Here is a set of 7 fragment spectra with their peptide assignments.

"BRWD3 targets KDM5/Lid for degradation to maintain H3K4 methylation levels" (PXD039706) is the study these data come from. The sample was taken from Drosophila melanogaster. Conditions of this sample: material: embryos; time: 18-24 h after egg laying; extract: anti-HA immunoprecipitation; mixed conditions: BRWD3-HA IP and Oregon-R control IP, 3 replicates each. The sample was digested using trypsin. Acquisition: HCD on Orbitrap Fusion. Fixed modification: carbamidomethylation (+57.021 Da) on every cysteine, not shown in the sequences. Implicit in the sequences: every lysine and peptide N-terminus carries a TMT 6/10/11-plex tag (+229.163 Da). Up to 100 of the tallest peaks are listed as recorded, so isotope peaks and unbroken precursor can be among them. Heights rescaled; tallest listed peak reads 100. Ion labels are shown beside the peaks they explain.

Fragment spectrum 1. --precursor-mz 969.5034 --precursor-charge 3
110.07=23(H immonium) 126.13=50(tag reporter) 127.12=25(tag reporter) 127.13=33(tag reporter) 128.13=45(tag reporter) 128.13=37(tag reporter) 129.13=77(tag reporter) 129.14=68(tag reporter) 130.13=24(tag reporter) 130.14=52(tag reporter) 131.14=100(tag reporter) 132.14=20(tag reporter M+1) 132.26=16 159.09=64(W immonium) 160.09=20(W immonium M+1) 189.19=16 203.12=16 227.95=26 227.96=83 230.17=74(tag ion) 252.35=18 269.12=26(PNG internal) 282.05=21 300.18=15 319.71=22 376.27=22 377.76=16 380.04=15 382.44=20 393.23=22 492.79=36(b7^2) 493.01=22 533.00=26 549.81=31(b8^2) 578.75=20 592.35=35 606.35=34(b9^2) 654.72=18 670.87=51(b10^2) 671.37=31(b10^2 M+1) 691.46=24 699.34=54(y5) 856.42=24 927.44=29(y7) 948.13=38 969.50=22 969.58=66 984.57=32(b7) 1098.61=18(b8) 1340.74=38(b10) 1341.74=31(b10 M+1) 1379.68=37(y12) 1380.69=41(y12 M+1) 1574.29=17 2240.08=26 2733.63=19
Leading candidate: SRPIVSDNIEWPNGIALDMHQQR as its M+1 isotope
How sure: 0.90
Explained intensity: 64%
Bond coverage: 7 of 22
Order not fixed by the main ion series: S1-D7, P12-A16, L17-D18, M19-R23

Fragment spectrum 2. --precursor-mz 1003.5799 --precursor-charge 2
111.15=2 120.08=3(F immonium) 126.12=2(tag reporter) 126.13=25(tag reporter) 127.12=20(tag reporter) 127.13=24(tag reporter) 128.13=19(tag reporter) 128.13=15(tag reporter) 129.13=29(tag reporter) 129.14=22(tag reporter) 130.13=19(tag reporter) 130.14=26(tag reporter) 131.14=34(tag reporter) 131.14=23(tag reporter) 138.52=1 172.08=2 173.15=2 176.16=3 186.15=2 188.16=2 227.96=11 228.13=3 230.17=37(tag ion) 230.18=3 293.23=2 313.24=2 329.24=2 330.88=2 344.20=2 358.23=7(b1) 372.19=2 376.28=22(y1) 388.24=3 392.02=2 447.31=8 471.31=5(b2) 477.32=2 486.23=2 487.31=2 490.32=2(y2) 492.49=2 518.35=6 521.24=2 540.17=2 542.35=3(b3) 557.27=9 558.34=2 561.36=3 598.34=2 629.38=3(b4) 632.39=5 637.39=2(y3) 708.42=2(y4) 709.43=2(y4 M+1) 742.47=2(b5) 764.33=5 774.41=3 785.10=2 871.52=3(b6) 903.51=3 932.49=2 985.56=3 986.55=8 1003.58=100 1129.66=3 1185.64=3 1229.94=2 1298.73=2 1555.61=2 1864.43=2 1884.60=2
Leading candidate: QIASIENQALAFNK as its M+1 isotope
How sure: 0.98
Explained intensity: 60%
Bond coverage: 10 of 13
Order not fixed by the main ion series: N7-L10

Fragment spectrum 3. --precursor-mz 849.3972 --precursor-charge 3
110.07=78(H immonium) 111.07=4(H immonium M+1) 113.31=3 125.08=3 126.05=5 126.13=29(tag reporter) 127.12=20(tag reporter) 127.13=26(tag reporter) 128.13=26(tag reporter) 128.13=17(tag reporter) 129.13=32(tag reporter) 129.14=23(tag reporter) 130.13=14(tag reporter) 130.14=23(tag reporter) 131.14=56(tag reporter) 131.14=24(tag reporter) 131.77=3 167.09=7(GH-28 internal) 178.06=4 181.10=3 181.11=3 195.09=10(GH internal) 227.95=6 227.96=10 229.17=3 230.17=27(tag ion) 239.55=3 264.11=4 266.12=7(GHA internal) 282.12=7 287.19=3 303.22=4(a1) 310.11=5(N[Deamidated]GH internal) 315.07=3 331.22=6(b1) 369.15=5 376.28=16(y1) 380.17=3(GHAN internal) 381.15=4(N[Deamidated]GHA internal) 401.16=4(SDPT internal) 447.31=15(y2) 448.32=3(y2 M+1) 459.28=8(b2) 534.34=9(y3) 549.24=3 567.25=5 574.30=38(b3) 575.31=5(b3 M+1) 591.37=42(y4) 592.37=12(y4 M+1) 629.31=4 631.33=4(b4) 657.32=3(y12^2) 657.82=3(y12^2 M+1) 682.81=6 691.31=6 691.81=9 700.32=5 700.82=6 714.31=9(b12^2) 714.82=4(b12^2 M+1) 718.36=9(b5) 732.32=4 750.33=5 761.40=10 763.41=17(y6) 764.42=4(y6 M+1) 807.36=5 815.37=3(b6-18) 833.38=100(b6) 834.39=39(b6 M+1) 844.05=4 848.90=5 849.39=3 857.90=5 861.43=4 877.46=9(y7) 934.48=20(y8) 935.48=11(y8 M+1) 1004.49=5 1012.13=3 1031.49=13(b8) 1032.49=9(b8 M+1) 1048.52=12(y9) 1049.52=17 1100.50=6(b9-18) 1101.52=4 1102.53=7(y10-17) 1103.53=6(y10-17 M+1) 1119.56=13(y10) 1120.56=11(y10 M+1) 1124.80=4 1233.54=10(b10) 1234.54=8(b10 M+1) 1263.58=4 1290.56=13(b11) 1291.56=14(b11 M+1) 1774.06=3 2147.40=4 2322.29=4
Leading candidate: TQDGSDPTSN[Deamidated]GHANGNGDGSAK
How sure: 0.99
Explained intensity: 82%
Bond coverage: 18 of 21
Order not fixed by the main ion series: P7-T8, S9-N10, G17-D18

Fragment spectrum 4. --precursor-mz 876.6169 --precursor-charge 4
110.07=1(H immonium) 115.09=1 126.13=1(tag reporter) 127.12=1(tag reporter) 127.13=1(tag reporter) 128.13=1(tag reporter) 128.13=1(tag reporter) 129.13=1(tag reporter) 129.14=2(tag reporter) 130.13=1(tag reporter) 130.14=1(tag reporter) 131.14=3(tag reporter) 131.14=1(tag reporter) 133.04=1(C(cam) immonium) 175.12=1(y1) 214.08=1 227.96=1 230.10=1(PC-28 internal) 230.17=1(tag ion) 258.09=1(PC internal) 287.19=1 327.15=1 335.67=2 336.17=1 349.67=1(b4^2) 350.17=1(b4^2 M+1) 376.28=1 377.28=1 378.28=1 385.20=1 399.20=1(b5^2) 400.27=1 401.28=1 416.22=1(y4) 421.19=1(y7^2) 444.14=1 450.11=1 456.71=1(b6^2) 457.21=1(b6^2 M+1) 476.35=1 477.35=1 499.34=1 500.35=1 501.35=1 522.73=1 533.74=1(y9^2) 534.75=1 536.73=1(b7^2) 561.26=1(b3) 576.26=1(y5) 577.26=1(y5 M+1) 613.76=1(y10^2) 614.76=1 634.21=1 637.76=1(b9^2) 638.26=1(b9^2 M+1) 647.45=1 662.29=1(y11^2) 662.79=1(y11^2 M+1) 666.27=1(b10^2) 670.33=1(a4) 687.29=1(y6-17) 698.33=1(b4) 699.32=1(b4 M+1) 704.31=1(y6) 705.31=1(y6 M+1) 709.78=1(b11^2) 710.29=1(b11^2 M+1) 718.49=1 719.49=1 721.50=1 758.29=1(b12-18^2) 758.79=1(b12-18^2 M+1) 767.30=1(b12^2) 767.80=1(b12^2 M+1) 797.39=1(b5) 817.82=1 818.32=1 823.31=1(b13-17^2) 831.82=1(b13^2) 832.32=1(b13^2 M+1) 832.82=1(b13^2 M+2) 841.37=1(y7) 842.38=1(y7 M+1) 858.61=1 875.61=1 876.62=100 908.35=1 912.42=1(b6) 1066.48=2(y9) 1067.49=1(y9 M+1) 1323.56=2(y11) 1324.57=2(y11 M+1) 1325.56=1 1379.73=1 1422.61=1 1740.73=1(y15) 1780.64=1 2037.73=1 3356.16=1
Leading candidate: CNGHVDCSDGSDEVGCSLPCPQHQCPSGR as its M+2 isotope
How sure: 0.99
Explained intensity: 28%
Bond coverage: 19 of 28
Order not fixed by the main ion series: C1-G3, S8-D9, G15-L18, P21-Q22, P26-G28

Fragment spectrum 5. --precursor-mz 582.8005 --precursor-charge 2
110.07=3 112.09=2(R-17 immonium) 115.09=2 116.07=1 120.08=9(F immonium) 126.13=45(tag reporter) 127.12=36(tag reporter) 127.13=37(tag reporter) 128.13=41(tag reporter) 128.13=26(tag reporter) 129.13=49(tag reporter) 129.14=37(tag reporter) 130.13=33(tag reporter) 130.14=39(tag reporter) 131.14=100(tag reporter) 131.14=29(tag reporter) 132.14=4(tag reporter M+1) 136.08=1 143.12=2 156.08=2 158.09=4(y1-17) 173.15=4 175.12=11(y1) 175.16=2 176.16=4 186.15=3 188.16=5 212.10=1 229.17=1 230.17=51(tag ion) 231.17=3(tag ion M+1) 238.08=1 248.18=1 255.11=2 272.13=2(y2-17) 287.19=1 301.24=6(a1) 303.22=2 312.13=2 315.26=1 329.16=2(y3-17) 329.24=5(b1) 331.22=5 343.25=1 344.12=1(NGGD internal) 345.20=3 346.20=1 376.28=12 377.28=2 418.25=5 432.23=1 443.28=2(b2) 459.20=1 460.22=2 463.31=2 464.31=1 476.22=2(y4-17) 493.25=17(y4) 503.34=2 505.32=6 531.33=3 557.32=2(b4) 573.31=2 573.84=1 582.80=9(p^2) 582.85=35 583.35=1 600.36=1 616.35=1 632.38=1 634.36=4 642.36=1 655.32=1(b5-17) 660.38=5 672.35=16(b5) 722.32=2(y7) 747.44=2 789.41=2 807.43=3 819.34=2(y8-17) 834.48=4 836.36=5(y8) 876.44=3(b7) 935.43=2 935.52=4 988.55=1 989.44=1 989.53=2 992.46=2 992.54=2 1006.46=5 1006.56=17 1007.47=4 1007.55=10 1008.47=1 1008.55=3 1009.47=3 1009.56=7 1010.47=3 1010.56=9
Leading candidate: VNGGDFGNR
How sure: 0.99
Explained intensity: 74%
Bond coverage: 6 of 8
Order not fixed by the main ion series: F6-G7

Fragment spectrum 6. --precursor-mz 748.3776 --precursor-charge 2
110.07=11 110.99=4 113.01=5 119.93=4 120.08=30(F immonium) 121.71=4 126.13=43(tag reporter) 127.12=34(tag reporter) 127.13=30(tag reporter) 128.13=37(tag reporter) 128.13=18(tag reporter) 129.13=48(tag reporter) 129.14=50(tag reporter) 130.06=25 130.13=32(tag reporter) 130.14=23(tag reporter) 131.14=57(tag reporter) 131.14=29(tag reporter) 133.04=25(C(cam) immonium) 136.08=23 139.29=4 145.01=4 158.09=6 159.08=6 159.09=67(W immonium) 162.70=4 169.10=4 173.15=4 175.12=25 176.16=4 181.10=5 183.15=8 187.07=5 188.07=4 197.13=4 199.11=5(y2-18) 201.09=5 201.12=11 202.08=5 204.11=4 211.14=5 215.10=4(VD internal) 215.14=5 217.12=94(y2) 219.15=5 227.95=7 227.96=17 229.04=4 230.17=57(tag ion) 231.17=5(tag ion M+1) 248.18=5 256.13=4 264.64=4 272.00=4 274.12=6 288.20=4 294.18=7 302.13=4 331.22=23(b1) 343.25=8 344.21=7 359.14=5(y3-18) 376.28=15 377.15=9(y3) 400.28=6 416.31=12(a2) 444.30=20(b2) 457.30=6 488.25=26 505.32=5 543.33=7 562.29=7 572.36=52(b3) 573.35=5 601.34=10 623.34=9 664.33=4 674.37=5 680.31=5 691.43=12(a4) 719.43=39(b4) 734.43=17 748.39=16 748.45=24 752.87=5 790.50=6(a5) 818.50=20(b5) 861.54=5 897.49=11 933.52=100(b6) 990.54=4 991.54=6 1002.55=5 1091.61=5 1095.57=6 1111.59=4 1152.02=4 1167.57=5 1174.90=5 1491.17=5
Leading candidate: TIQFVDWCPT
How sure: 0.99
Explained intensity: 65%
Bond coverage: 8 of 9
Order not fixed by the main ion series: P9-T10

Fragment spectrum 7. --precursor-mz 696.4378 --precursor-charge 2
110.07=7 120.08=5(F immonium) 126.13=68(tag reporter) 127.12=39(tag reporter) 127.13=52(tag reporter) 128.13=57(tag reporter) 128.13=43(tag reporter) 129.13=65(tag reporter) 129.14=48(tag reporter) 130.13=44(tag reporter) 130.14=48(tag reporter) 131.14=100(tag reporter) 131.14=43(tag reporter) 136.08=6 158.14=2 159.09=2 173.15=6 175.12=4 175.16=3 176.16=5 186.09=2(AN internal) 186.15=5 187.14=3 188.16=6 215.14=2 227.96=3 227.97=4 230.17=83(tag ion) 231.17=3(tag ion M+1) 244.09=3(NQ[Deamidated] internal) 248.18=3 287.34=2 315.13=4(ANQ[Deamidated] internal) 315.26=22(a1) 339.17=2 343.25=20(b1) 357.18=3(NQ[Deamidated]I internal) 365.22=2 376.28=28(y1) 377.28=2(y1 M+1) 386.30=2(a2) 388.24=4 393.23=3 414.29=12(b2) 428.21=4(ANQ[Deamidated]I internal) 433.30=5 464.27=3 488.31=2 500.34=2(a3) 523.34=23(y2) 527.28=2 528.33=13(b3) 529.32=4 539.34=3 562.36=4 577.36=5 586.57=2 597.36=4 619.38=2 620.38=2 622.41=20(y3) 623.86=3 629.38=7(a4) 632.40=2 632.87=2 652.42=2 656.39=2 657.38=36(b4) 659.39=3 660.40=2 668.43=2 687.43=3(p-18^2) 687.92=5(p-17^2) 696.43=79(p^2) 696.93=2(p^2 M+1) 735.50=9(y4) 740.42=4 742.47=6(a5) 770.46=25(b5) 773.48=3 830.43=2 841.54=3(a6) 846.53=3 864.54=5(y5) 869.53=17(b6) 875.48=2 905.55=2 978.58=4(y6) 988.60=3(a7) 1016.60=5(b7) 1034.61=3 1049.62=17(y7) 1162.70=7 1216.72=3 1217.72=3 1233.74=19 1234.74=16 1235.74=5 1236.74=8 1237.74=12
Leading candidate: IANQ[Deamidated]IVFK
How sure: 0.98
Explained intensity: 83%
Bond coverage: 7 of 7
Order not fixed by the main ion series: none